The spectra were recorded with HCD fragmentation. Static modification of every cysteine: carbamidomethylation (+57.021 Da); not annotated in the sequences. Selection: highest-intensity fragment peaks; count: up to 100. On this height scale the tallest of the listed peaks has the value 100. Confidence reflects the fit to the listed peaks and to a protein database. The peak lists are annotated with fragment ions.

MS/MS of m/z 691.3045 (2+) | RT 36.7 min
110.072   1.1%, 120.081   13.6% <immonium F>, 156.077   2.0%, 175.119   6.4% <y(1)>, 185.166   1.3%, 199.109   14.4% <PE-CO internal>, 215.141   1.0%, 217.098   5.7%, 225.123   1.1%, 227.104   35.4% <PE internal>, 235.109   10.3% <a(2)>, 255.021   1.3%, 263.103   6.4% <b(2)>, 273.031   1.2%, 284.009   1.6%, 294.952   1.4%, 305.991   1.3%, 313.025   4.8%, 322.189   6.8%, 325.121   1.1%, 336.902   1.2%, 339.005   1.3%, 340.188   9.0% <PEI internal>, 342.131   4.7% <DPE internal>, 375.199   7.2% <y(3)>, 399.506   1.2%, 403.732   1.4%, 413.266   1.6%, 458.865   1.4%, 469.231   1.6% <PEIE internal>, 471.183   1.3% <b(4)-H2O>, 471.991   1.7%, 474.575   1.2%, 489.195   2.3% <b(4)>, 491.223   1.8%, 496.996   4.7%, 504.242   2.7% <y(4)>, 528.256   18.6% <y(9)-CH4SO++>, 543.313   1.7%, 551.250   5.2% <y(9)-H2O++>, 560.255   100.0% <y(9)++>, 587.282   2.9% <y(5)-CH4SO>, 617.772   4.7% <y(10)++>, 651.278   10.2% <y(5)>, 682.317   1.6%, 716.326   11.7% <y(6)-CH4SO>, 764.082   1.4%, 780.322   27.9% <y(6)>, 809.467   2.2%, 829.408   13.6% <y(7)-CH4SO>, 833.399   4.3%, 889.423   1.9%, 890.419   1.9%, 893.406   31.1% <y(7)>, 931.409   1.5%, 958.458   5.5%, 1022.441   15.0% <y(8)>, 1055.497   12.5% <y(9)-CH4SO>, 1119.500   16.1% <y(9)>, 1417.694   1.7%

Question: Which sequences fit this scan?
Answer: FDPEIEM[Oxidation]EAER (prob. 0.99)

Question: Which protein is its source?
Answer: Tripartite motif-containing protein 44 (TRIM44, Q96DX7), residues 163 to 173.

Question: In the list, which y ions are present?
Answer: y1, y3, y4, y5, y6, y7, y8, y9 and y10.

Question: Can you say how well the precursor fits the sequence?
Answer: Referenced to the computed m/z of 691.3006, the error is +5.6 ppm.